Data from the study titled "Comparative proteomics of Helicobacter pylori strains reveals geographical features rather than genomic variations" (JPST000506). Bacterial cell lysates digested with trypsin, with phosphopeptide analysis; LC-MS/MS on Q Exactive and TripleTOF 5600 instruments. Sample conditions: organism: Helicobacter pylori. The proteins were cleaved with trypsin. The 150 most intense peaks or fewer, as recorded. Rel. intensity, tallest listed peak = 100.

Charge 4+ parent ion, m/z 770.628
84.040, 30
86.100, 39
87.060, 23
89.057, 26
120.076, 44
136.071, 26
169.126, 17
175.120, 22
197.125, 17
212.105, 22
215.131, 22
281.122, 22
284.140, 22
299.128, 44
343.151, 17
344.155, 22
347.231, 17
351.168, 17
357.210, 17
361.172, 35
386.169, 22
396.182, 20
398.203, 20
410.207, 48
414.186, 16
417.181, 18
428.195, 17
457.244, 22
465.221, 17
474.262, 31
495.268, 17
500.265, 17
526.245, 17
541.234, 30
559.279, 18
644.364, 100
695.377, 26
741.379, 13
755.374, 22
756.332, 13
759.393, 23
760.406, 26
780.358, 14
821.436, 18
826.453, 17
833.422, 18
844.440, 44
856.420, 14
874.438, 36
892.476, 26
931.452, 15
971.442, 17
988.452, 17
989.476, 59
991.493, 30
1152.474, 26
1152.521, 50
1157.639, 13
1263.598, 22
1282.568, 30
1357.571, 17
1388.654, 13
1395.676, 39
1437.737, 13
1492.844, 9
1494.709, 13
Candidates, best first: {"EQLGMLATFISPNSPVIEYDDDGLIGER": "75%", "EQLGMLTAFISPNSPVIEYDDDGLIGER": "15%"}
Observed mass: 3078.483 Da
Fragment matches (top candidate):
mz,ion
175.120,y1
344.155,y3-NH3
361.172,y3
386.169,int. SPNS
396.182,int. PNSP
398.203,int. NSPV
410.207,b4-H2O
457.244,y4-NH3
474.262,y4
541.234,b5-H2O
644.364,y6
741.379,y7-H2O
759.393,y7
844.440,b8
856.420,y8-H2O
874.438,y8
971.442,y9-H2O
988.452,y18^2
989.476,y9
991.493,b9
1152.521,y10
1263.598,y11-H2O